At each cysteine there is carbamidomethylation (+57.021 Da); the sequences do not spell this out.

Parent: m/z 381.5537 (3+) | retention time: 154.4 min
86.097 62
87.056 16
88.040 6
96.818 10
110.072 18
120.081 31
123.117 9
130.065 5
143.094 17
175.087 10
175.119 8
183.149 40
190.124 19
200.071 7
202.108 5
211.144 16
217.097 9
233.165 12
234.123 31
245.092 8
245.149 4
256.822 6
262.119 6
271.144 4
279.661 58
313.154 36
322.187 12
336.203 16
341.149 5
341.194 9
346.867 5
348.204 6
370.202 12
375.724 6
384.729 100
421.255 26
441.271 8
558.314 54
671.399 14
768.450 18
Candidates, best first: {"NFIPIHVFR": 0.99}
Mods: none
Formula: C56H83N15O11
Calculated mass: 1141.6396 Da
Precursor mass error: -0.3 ppm
Bonds covered: 7 of 8
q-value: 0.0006
Measured neutral mass: 1141.639 Da
Peptide ends: one end was not made by the enzyme
Order not fixed by the main ion series: N1-F2
Fragment matches:
mz,ion
86.097,imm. L/I
87.056,a1
110.072,imm. H
120.081,imm. F
175.119,y1
183.149,internal-IP-CO
211.144,internal-IP
234.123,a2
245.092,b2-NH3
256.822,y6^3+
262.119,b2
279.661,y4^2+
322.187,y2
336.203,y5^2+
348.204,internal-PIH
384.729,y6^2+
421.255,y3
441.271,y7^2+
558.314,y4
671.399,y5
768.450,y6

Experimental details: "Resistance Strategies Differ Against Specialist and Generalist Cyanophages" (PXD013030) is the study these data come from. Conditions of this sample: organism: Synechococcus; treatment: uninfected. The digesting enzyme was trypsin. Instrument: Q Exactive; fragmentation: HCD.